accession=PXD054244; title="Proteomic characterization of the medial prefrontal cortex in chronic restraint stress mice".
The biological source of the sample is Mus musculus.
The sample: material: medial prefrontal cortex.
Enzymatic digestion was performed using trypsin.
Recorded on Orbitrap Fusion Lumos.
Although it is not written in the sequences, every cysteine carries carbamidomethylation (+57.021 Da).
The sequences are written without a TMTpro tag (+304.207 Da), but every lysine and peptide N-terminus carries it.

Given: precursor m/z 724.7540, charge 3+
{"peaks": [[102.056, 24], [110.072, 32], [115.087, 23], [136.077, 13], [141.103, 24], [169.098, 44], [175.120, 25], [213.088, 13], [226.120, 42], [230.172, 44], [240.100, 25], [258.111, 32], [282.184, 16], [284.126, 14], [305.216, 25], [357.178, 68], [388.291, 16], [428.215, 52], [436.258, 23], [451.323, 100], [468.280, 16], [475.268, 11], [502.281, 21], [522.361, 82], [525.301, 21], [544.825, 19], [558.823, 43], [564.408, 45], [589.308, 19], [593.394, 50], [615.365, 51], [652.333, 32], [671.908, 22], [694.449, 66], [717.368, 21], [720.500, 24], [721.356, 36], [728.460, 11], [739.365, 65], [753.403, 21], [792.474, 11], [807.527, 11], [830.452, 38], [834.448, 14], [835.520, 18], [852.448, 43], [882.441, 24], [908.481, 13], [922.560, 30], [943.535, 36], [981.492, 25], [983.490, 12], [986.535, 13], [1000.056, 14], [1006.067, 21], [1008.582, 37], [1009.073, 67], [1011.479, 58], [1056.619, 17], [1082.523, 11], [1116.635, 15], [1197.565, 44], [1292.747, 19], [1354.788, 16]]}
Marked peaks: {"y1": 175.120, "y4": 475.268, "y5": 589.308, "y6": 717.368, "y7": 830.452, "y8": 943.535, "y9": 1056.619, "y12": 1354.788, "b6 2+": 502.281, "b7": 1116.635, "b7 2+": 558.823, "b8 2+": 615.365, "b9 2+": 671.908, "b11 2+": 792.474, "b6-NH3": 986.535, "E immonium": 102.056, "whole tag": 305.216}
Best candidate: VREEGQLILLQNVSNR (99%)
PTMs: only the fixed ones
Chemical formula: C87[13C]7H163N27[15N]2O29
Precursor error: +2.5 ppm
Matched intensity: 21%
Bond coverage: 9 of 15
Taxon: Mus musculus
Neutral mass: 2171.240 Da
Residues the ladder does not order: V1-E4, G5-Q6, V13-N15
Further peaks fit a co-eluting peptide: MSESLETDPAITAAK, 3+, precursor 724.73. Ions: y1 451.323, y2 522.361, y3 593.394, b3 652.333, y4 694.449, b4 739.365, y5 807.527, b5 852.448, b6 981.492, b8 1197.565